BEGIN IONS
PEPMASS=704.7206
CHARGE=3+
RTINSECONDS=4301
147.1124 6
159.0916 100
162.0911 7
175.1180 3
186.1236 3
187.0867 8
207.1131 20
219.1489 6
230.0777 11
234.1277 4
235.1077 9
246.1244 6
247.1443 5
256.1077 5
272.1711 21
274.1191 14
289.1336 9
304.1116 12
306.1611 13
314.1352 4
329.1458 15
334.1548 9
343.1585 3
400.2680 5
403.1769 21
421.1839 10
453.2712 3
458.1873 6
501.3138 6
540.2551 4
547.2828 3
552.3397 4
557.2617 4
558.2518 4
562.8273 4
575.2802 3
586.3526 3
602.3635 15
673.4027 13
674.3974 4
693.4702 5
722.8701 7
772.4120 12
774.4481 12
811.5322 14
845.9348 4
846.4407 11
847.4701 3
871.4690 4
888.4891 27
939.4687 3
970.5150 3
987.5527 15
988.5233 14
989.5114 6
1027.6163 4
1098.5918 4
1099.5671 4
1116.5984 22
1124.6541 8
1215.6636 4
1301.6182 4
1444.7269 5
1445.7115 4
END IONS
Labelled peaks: y1 +K at 147.1124, y7 at 811.5322, y9 +SE at 1027.6163, y10 +P at 1124.6541, y10^2 at 562.8273, b4 at 586.3526, b5 +W at 772.4120, b10 at 1301.6182, int SEP at 314.1352, int PLEL at 453.2712, int PLELV at 552.3397, imm. W at 159.0916
Leading candidate: (+57.02)-RPFKWSEPSEPLELVIK - 30%; alternatively RPFK(+57.02)WSEPSEPLELVIK - 5%
These differ only in where the modification sits.
Observed mass: 2111.140 Da

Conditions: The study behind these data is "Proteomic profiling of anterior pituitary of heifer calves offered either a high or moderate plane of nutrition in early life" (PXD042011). Source organism: Bos taurus. Conditions of this sample: material: anterior pituitary; time: 21 weeks of age. Peptides were produced with trypsin as the protease. Fragment spectra were generated by HCD and measured on Q Exactive HF.